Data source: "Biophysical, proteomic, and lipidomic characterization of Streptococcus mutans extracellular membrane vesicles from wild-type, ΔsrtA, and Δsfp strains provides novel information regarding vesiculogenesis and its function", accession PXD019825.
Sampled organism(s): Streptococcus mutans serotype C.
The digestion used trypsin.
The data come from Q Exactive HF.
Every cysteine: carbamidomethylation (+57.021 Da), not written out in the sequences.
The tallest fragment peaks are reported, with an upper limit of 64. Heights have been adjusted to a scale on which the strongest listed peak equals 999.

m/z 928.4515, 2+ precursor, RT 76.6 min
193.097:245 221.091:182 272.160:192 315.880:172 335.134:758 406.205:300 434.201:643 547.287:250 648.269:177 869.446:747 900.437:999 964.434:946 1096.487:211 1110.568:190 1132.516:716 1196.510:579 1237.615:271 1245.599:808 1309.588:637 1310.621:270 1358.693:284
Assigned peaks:
964.434,y8
1196.510,y10
1309.588,y11
221.091,b2
335.134,b3
434.201,b4
547.287,b5
900.437,y8-CH4SO
1245.599,y11-CH4SO
1358.693,y12-CH4SO
193.097,a2
406.205,a4
ID: GYNVIITMPETM(ox)SVER
Estimated confidence: 90%
Formula: C79H130N20O27S2; Precursor error: +1.5 ppm; Intensity explained: 69%; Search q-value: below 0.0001; Protein's organism: Streptococcus mutans; Observed mass: 1854.888 Da